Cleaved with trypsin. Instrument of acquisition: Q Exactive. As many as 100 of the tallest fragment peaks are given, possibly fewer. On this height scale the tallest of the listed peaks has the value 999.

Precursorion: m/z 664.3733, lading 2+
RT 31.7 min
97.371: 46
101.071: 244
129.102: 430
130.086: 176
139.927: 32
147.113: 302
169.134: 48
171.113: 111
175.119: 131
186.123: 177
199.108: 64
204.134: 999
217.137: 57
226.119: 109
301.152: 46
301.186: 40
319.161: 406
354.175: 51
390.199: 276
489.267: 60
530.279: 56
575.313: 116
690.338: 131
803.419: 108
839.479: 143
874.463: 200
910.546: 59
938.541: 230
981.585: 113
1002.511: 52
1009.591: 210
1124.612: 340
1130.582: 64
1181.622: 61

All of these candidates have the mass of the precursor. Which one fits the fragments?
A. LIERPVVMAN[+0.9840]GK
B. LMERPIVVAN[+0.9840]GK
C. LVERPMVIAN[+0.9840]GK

(B)

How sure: 99%
Explained peaks:
m/z 147.113: y1
m/z 204.134: y2
m/z 319.161: y3
m/z 390.199: y4
m/z 489.267: y5
m/z 530.279: b4
m/z 839.479: b7
m/z 938.541: b8
m/z 1009.591: b9
m/z 1124.612: b10
m/z 129.102: y1-18
m/z 130.086: y1-17
m/z 186.123: y2-18
m/z 301.152: y3-18
m/z 217.137: a2
m/z 981.585: a9
m/z 171.113: internal VA